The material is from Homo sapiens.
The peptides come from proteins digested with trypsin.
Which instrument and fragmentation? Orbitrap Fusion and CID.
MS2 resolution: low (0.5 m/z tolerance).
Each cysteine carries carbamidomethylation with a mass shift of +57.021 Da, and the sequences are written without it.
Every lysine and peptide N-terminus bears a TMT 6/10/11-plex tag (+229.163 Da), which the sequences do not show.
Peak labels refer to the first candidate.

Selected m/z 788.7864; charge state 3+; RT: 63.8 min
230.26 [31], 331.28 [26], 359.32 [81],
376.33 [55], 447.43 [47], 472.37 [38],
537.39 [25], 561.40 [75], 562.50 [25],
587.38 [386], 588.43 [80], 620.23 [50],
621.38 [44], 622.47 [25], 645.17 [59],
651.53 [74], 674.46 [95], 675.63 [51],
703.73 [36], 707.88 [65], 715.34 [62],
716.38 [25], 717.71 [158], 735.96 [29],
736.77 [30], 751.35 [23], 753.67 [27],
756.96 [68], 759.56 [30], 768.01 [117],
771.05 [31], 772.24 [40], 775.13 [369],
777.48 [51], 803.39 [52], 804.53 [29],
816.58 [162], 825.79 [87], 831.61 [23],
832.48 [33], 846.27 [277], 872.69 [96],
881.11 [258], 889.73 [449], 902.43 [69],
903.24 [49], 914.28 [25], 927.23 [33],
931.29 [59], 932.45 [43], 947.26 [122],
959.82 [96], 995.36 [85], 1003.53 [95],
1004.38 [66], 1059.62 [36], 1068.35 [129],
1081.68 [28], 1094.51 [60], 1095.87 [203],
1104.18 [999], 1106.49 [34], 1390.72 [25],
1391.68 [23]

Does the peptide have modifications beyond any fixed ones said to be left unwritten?
No, none.

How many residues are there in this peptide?
Length: 14 residues.

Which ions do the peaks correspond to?
mz,ion
376.33,y1 +K
447.43,y2 +A
561.40,y3 +N
674.46,y4 +I
803.39,y5 +E
645.17,y7^2+ +KQ
775.13,y9^2+ +PY
825.79,y10^2+ +T
889.73,y11^2+ +Q
947.26,y12^2+ +D
1003.53,y13^2+ +I
472.37,b2 +EI
587.38,b3 +D
715.34,b4 +Q
846.27,b10^2+
959.82,b12^2+ +IN
995.36,b13^2+ +A
331.28,a1
359.32,b1 or y1-NH3
717.71,b8^2+ or y8-H2O^2+
816.58,b5 or y10-H2O^2+
562.50,y3 M+1
588.43,b3 M+1
675.63,y4 M+1
716.38,b4 M+1
804.53,y5 M+1

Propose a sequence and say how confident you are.
EIDQTPYKQEINAK
Posterior probability: 99%